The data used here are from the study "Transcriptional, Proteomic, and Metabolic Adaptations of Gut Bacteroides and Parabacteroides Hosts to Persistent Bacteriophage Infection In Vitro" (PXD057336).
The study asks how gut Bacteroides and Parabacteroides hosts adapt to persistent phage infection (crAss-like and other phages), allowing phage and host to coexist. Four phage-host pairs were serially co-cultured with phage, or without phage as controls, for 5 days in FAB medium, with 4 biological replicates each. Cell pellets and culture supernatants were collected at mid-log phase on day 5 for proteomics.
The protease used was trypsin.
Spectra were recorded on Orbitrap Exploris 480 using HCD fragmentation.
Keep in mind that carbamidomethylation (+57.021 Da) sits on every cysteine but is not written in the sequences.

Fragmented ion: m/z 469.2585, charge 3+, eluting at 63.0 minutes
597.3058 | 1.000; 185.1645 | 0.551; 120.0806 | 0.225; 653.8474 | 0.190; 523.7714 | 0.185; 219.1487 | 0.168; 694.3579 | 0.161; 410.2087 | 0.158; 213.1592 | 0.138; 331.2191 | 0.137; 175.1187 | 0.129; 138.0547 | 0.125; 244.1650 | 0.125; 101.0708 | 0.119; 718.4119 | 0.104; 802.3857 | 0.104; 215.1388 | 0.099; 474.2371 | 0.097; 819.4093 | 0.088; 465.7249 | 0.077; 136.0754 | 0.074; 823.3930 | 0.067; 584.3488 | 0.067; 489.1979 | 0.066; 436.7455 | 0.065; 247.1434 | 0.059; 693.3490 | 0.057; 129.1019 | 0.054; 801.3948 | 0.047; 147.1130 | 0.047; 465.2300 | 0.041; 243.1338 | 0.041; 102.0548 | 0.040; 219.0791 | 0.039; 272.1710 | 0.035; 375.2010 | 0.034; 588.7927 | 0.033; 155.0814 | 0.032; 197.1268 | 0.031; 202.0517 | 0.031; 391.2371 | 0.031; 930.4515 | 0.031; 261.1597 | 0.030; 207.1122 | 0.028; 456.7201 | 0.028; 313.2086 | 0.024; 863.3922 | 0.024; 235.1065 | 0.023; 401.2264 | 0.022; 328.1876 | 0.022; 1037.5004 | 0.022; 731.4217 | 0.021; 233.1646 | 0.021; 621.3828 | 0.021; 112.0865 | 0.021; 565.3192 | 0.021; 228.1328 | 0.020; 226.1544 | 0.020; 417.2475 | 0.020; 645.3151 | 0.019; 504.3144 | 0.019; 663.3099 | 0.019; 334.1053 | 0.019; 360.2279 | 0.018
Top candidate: VIFVQPEFDRR, 99%
Mods: none
Elemental formula: C65H100N18O17
Bond coverage: 7 of 10
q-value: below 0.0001
Observed mass: 1404.754 Da
Residues whose order the peaks leave open: P6-D9
Labelled peaks:
- Imm-Q, 101.0708
- Imm-E, 102.0548
- Imm-R-NH3, 112.0865
- Imm-F, 120.0806
- y1+, 175.1187
- a2+, 185.1645
- b2+, 213.1592
- int(FV-CO), 219.1487
- int(VQ), 228.1328
- int(IF-CO), 233.1646
- int(FV), 247.1434
- int(IF), 261.1597
- y2-H2O+, 313.2086
- y2+, 331.2191
- b3+, 360.2279
- int(FVQ), 375.2010
- y6++, 410.2087
- y7-H2O++, 465.2300
- y7-NH3++, 465.7249
- y7++, 474.2371
- int(PEFD), 489.1979
- y8++, 523.7714
- y9-NH3++, 588.7927
- y9++, 597.3058
- y10++, 653.8474
- y6-H2O+, 801.3948
- y6-NH3+, 802.3857
- y6+, 819.4093